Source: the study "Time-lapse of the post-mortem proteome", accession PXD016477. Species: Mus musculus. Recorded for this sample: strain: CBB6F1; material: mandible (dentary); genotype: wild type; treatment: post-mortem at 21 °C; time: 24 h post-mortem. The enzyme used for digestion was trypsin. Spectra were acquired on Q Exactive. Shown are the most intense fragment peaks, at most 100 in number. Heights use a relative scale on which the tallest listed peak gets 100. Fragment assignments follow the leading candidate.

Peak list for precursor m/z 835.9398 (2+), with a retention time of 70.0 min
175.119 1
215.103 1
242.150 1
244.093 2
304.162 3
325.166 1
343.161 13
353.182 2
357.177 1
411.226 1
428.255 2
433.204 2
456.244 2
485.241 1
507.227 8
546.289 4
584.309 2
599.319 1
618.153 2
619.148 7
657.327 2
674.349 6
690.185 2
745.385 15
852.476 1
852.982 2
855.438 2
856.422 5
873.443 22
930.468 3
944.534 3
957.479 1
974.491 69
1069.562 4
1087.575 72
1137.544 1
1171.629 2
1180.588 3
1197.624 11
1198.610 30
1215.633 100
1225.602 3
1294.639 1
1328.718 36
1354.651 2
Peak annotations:
ion	m/z
y1 +R	175.119
y2 +E	304.162
y3 +E	433.204
y4 +L	546.289
y5 +Q	674.349
y6 +A	745.385
y7 +Q	873.443
y8 +T	974.491
y9 +L	1087.575
y10 +Q	1215.633
y11 +I	1328.718
b2 +VD	215.103
b3 +Q	343.161
b4 +I	456.244
b5 +Q	584.309
y5-NH3	657.327
y7-H2O	855.438
y7-NH3	856.422
y9-H2O	1069.562
y10-H2O	1197.624
y10-NH3	1198.610
y10-H2O++	599.319
int. QI	242.150
int. DQ	244.093
int. DQI	357.177
Candidate: VDQIQLTQAQLEER
Reliability: 99%
Modifications: none | Mass error: +0.9 ppm | Matched intensity: 89% | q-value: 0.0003 | Species: Mus musculus | Observed mass: 1669.865 Da